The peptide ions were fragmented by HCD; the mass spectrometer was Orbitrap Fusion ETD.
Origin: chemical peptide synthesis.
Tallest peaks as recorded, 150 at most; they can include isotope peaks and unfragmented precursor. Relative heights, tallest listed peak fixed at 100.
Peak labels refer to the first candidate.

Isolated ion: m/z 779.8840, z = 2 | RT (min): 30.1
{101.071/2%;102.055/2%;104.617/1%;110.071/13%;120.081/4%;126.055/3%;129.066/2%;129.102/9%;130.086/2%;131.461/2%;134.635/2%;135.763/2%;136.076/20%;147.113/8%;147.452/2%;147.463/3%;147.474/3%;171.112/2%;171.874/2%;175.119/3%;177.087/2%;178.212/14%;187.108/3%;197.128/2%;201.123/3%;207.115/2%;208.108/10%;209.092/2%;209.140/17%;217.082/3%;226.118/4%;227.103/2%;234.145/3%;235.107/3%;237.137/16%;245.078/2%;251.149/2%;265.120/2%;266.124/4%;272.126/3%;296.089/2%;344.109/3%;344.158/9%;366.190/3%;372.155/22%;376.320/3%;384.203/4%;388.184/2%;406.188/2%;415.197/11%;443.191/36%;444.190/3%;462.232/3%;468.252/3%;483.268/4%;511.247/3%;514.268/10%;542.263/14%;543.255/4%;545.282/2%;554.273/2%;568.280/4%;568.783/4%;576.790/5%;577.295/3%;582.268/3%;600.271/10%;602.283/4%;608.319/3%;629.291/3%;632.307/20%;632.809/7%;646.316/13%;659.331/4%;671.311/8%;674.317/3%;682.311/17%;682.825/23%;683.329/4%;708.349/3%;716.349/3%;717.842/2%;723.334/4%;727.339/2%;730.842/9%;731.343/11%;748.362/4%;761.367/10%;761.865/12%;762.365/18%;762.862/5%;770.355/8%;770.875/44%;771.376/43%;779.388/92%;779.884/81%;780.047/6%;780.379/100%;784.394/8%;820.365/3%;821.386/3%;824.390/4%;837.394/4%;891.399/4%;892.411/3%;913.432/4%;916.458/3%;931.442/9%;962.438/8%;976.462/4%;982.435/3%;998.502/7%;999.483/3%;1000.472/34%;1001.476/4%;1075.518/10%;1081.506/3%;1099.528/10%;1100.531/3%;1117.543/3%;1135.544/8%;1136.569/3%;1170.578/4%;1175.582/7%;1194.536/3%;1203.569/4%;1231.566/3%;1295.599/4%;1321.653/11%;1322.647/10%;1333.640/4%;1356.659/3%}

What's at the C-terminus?
That is alanine (A).

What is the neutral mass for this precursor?
That works out to 1557.753 Da: (m/z − 1.00728) × 2.

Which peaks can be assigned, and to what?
[(780.38, "prec^2 iso1"), (779.88, "prec^2"), (770.88, "prec-H2O^2"), (771.38, "prec-H2O^2 iso1"), (443.19, "b4-NH3"), (1000.47, "y10"), (682.83, "b13-H2O^2"), (372.16, "b3-NH3"), (632.31, "b12-H2O^2"), (136.08, "Imm-Y"), (542.26, "b5-NH3"), (646.32, "b6"), (110.07, "Imm-H"), (600.27, "y6"), (1099.53, "y11"), (208.11, "b2-H2O"), (671.31, "y7"), (1135.54, "b11-H2O"), (784.39, "y8"), (632.81, "b12-H2O^2 iso1"), (998.50, "b10-H2O"), (576.79, "y12-H2O^2"), (1001.48, "y10 iso1"), (568.28, "b11-H2O^2"), (568.78, "b11-H2O^2 iso1"), (543.26, "y5"), (226.12, "b2"), (913.43, "y9"), (683.33, "b13-H2O^2 iso1"), (1170.58, "y12"), (1333.64, "y13"), (266.12, "internal-HQ"), (1081.51, "y11-H2O"), (982.44, "y10-H2O"), (444.19, "b4-NH3 iso1"), (577.30, "y12-H2O^2 iso1"), (187.11, "internal-VS"), (1100.53, "y11 iso1"), (629.29, "b6-NH3"), (217.08, "internal-SE"), (235.11, "internal-YA"), (999.48, "b10-NH3"), (582.27, "y6-H2O"), (388.18, "y4-H2O"), (406.19, "y4"), (177.09, "y2"), (129.07, "internal-AG"), (101.07, "a1"), (207.12, "internal-YA-CO"), (209.09, "b2-NH3"), (171.11, "internal-AV"), (102.06, "Imm-E")]

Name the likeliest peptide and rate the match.
1. QPYAVSELAGHQTSA (0.90)